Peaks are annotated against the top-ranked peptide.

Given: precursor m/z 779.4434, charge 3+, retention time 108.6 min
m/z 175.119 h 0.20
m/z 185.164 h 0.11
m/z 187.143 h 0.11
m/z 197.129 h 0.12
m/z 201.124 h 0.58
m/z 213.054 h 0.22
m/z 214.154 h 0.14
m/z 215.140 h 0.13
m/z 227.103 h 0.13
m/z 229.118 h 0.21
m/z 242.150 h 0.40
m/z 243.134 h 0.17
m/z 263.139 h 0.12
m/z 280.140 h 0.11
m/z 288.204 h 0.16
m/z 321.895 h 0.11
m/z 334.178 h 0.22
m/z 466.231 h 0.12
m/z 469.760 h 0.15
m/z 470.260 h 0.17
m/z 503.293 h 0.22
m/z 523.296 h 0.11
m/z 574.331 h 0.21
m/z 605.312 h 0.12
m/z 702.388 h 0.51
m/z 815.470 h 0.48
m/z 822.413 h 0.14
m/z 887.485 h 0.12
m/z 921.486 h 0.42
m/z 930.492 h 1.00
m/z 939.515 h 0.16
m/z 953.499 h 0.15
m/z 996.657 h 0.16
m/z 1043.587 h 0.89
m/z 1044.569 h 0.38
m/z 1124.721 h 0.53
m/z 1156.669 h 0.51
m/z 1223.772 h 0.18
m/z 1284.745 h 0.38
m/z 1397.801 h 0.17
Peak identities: 175.119 y1 | 288.204 y2 | 503.293 y4 | 574.331 y5 | 702.388 y6 | 815.470 y7 | 930.492 y8 | 1043.587 y9 | 1156.669 y10 | 1397.801 y12 | 242.150 b2 | 822.413 b8-NH3 | 921.486 b9-NH3 | 214.154 a2 | 201.124 internal LD-CO | 229.118 internal LD | 470.260 internal QLLD
Best candidate: QINALANNVLQLLDIQASQLR isolated at M+1 (strong)
Molecular formula: C101H175N31O32
Monoisotopic mass: 2334.3019 Da
Backbone bonds with an ion: 11 of 20
Protein match: Abl interactor 1 (ABI1, Q8IZP0)
Residues: 64-84
Residues the ladder does not order: Q1-I2, N3-V9, L10-Q11, S18-Q19

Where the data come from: Species: Homo sapiens. Sample conditions: material: lung tissue; clinical group: lung adenocarcinoma tumor; method: nanoLC-MS/MS, Q Exactive Plus, data-dependent, label-free. Precursor fragmentation: HCD.